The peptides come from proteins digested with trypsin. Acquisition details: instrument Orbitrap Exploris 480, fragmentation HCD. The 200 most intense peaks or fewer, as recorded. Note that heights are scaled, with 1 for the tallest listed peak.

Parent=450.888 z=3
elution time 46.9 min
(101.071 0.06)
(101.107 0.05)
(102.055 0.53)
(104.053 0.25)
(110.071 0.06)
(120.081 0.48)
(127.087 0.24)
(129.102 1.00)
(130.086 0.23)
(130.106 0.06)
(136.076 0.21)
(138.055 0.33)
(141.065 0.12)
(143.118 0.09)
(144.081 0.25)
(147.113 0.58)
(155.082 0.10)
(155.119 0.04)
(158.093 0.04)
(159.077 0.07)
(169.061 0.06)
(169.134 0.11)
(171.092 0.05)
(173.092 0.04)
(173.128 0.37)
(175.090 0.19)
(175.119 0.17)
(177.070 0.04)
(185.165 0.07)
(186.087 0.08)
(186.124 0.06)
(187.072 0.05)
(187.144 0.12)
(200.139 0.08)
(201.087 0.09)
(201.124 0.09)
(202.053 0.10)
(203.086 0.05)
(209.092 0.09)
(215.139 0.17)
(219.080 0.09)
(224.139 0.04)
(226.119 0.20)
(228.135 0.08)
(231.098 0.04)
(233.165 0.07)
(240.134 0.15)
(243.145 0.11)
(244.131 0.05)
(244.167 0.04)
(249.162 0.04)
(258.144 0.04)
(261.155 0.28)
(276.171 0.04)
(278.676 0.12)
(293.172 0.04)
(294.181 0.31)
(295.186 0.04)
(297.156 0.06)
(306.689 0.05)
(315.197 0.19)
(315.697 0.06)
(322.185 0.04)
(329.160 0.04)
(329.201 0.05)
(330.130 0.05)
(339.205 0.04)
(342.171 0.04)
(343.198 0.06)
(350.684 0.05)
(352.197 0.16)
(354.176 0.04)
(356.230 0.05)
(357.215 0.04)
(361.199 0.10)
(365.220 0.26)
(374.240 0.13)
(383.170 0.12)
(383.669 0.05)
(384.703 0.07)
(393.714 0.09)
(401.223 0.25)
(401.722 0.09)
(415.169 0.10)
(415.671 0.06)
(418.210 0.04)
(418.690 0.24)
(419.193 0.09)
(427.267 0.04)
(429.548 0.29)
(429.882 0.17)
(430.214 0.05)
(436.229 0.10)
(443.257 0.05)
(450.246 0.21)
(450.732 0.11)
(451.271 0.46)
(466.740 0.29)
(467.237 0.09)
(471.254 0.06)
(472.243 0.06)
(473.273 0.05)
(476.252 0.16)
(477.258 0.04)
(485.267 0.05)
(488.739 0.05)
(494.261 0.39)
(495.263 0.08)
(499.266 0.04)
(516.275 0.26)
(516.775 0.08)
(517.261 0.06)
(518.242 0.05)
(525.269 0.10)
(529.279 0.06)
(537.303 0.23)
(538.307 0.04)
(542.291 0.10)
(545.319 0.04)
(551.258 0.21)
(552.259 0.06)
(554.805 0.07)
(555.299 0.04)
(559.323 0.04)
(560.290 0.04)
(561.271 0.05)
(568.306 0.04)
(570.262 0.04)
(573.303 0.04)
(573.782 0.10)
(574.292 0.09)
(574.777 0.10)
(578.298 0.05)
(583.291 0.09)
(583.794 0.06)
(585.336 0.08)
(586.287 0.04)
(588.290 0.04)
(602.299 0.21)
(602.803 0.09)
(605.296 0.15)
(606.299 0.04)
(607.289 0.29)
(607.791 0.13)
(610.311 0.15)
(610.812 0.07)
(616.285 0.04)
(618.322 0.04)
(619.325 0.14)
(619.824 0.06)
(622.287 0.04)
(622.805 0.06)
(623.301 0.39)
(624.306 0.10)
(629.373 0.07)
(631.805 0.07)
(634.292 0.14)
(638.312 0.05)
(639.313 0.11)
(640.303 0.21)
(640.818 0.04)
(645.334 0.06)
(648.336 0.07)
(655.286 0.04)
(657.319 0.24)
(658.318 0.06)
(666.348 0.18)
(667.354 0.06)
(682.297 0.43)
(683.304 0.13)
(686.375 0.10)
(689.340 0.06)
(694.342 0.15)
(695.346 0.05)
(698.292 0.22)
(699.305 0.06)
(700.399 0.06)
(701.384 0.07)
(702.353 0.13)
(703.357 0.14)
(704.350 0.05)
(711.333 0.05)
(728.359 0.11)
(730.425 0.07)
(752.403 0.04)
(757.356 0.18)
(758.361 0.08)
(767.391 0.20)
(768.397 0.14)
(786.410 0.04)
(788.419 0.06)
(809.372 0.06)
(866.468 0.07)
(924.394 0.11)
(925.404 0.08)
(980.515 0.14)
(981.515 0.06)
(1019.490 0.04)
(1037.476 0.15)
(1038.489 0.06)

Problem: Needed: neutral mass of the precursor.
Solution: The neutral mass is 1349.642 Da, from (m/z − 1.00728) × 3.

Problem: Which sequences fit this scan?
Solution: ANKLDDAEEAFK
Certainty: firm

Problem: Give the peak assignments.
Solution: y1-H2O (129.102) | y1 (147.113) | immonium E (102.055) | immonium F (120.081) | y5 (623.301) | y4 (494.261) | y2 (294.181) | y3 (365.220) | b6 (657.319) | y1-NH3 (130.086) | y11++ (640.303) | y4-H2O (476.252) | y6 (694.342) | y9 (1037.476) | y5-H2O (605.296) | y8 (924.394) | b6-H2O (639.313) | b7 (728.359) | y10-NH3++ (574.777) | y5 iso1 (624.306) | b5 (542.291) | b5-NH3 (525.269) | y10-H2O++ (574.292) | y10++ (583.291) | b2 (186.087) | y4 iso1 (495.263) | y8 iso1 (925.404) | y11-NH3++ (631.805) | y7 (809.372) | internal KLDD (472.243) | internal NKLD (471.254) | b6 iso1 (658.318) | y10++ iso1 (583.794) | y1-H2O iso1 (130.106) | b2-NH3 (169.061) | b3-NH3 (297.156) | internal NKL (356.230) | b7-NH3 (711.333) | immonium K (101.107) | y6 iso1 (695.346) | internal AEE (330.130) | y2 iso1 (295.186) | y4-H2O iso1 (477.258) | internal KLD (357.215) | y2-H2O (276.171) | b6++ (329.160) | y5-H2O iso1 (606.299) | b4 (427.267) | a2 (158.093)
Likely also present: IEKNVTEYLNK, 3+, precursor 450.91. Ions: y2 (261.155) | y3 (374.240) | y4 (537.303) | y5 (666.348) | y6 (767.391)